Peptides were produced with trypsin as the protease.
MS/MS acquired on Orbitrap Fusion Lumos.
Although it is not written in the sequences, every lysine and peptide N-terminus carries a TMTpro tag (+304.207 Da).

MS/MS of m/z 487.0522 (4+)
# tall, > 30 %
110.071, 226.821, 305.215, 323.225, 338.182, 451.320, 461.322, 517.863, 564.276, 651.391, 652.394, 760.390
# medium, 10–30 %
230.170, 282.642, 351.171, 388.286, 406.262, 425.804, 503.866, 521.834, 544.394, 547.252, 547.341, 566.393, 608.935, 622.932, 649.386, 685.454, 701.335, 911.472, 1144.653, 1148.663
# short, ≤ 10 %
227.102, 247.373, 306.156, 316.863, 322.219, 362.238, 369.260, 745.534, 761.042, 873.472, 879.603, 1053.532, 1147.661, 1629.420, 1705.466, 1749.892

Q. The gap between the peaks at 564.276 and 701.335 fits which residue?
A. Gap of 137.059 observed, consistent with residue mass 137.059 for histidine (H).

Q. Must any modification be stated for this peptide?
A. Negative.

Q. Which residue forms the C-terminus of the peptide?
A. Arginine, i.e. R.

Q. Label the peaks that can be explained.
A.
- 338.182: y2 +YR
- 564.276: y4 +PE
- 282.642: y4^2
- 701.335: y5 +H
- 351.171: y5^2
- 911.472: y7 +PL
- 369.260: b1^2 +K
- 425.804: b2^2 +L
- 461.322: b3^2 +A
- 517.863: b4^2 +L
- 566.393: b5^2 +P
- 622.932: b6^2 +L
- 547.252: y4-NH3
- 227.102: int. PE
- 110.071: imm. H
- 305.215: intact tag

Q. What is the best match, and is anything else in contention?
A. KLALPLHPEYR 99%

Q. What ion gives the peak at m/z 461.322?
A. The m/z 461.322 peak is b3^2, meaning the first 3 residues (KLA), charge 2+.